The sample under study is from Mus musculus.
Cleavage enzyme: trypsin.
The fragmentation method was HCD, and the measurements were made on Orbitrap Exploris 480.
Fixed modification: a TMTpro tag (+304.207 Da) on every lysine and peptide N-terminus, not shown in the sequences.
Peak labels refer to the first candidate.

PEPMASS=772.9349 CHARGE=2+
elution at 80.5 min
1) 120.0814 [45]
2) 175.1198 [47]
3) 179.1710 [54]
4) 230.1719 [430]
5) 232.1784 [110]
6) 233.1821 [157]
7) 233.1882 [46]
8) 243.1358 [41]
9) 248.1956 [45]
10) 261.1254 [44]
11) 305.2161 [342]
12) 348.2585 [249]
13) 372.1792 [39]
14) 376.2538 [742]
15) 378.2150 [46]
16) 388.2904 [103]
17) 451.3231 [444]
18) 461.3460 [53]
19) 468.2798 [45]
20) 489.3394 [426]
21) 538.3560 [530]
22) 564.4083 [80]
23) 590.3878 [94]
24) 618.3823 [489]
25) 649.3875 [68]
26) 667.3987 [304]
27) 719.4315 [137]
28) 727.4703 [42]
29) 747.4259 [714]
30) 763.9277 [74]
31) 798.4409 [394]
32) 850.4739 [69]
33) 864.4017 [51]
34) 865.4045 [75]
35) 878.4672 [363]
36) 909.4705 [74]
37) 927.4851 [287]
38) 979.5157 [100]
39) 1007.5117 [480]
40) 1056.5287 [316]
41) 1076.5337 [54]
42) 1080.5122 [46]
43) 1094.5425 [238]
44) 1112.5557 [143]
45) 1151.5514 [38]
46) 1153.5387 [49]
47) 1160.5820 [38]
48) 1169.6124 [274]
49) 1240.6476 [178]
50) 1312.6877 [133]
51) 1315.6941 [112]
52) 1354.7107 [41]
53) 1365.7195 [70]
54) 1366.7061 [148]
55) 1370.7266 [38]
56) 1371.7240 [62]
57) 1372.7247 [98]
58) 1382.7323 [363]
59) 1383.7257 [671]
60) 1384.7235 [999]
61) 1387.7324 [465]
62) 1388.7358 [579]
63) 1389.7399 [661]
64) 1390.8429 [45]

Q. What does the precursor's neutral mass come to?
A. It is 1543.855 Da, since (m/z − 1.00728) × 2 gives that value.

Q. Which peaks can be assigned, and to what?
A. LE internal (243.1358), cleaved tag (305.2161), a1 (348.2585), LEE internal (372.1792), b1 (376.2538), y1 (451.3231), a2 (461.3460), b2 (489.3394), y2 (538.3560), a3 (590.3878), b3 (618.3823), y3-H2O (649.3875), y3 (667.3987), a4 (719.4315), b4 (747.4259), parent-H2O++ (763.9277), y4 (798.4409), a5 (850.4739), b5 (878.4672), y5-H2O (909.4705), y5 (927.4851), a6 (979.5157), b6 (1007.5117), y6 (1056.5287), b7-H2O (1076.5337), b7 (1094.5425), y7 (1169.6124)

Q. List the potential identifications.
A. ALEEMESK
Probability correct: 99%

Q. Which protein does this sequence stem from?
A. E3 ubiquitin-protein ligase RNF14 (Rnf14, Q9JI90), residues 388 to 395.

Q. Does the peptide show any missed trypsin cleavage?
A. Count: 0.